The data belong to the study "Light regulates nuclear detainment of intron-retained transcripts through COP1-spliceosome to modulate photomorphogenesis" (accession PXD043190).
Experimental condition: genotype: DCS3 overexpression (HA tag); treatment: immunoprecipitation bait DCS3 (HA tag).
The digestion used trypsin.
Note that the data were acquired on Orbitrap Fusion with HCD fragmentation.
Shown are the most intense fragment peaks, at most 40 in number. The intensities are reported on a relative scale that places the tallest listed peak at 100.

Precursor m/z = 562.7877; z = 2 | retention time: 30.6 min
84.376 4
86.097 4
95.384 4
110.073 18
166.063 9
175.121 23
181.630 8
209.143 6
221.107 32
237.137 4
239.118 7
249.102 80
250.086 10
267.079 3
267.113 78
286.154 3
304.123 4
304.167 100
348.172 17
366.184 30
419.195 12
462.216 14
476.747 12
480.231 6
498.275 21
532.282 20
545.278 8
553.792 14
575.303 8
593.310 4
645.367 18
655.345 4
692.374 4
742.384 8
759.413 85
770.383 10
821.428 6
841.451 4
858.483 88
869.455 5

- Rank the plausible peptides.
  1) EHVNLIDER - almost certain

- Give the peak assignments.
  86.097 imm(L/I)
110.073 imm(H)
175.121 y1
209.143 int(HV-CO)
237.137 int(HV)
239.118 a2
249.102 b2-H2O
267.113 b2
286.154 y2-H2O
304.167 y2
348.172 b3-H2O
366.184 b3
419.195 y3
462.216 b4-H2O
480.231 b4
498.275 y8 2+
532.282 y4
553.792 precursor-H2O 2+
575.303 b5-H2O
593.310 b5
645.367 y5
742.384 y6-NH3
759.413 y6
821.428 b7
841.451 y7-NH3
858.483 y7

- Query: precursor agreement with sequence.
  The calculated m/z equals 562.7884; accordingly, the error equals -1.2 ppm.

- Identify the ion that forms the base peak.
  The identity of the m/z 304.167 peak is y2: the last 2 residues (ER), charge 1+.

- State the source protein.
  (thale cress) hypothetical protein (AN1_LOCUS8576, A0A5S9X0A3), residues 217 to 225; it is shared, with other genes numbering 3.

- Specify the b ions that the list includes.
  b2, b3, b4, b5 and b7.